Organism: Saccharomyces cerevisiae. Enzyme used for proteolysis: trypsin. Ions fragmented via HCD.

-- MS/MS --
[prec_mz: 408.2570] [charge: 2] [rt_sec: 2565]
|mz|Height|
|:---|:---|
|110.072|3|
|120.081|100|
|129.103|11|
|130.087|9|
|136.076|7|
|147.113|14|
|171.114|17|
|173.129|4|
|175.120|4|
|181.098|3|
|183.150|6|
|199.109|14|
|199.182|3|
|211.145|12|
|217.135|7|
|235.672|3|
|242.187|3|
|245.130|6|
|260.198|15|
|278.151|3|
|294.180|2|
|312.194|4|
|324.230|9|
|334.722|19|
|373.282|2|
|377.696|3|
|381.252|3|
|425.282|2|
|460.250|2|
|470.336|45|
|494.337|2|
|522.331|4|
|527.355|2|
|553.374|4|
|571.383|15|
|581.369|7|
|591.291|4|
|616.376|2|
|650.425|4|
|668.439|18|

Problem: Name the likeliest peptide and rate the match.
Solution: FPTPILK
ID confidence: almost certain
Not ruled out: none found

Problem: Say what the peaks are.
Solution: 120.081 (imm F) | 470.336 (y4) | 334.722 (y6(2+)) | 668.439 (y6) | 171.114 (PT-CO internal) | 260.198 (y2) | 571.383 (y5) | 147.113 (y1) | 199.109 (PT internal) | 211.145 (PI internal) | 129.103 (y1-H2O) | 324.230 (PIL internal) | 130.087 (y1-NH3) | 217.135 (a2) | 245.130 (b2) | 183.150 (PI-CO internal) | 312.194 (TPI internal) | 553.374 (y5-H2O) | 650.425 (y6-H2O) | 522.331 (PTPIL internal) | 235.672 (y4(2+)) | 242.187 (y2-H2O) | 181.098 (PT-H2O internal) | 373.282 (y3) | 294.180 (TPI-H2O internal)

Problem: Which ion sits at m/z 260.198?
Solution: Peak m/z 260.198 -> y2: the last 2 residues (LK), charge 1+.

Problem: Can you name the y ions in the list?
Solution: y1, y2, y3, y4, y5 and y6.

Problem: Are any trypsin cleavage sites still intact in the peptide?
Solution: The peptide contains none.

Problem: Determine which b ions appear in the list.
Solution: b2.